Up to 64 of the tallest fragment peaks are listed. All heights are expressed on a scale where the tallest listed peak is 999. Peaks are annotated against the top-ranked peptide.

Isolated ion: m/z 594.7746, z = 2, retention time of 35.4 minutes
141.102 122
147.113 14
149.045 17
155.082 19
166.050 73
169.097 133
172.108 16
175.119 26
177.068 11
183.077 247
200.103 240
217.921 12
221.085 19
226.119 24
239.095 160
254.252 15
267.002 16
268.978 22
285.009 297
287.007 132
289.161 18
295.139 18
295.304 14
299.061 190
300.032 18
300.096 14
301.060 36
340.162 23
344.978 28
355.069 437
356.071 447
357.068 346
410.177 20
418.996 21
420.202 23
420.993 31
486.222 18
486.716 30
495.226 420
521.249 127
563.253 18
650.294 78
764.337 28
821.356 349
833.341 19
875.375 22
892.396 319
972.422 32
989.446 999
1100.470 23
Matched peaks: 141.102 [internal-PA-CO] | 169.097 [internal-PA] | 172.108 [a2] | 175.119 [y1] | 183.077 [b2-NH3] | 200.103 [b2] | 226.119 [internal-QP] | 289.161 [y2] | 340.162 [internal-PAGN] | 420.202 [y3] | 486.222 [y9-H2O^2] | 486.716 [y9-NH3^2] | 495.226 [y9^2] | 521.249 [y4] | 650.294 [y5] | 764.337 [y6] | 821.356 [y7] | 875.375 [y8-NH3] | 892.396 [y8] | 972.422 [y9-NH3] | 989.446 [y9] | 1100.470 [y10-NH3]
Best match: AQPAGNETMNR
Assignment confidence: confident
Modifications: none; Elemental formula: C46H77N17O18S; Monoisotopic mass: 1187.5353 Da; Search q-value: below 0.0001; Source protein: Putative K(+)-stimulated pyrophosphate-energized sodium pump (hppA, A0A150WLW6); Location: 30-40; Observed mass: 1187.535 Da; Order taken from the database: A1-Q2

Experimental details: The sample: organism: Bdellovibrio bacteriovorus; material: cells; extract: whole cell extract; method: Q Exactive, HCD, 120 min gradient. The enzyme used for digestion was trypsin. Precursors were fragmented using HCD.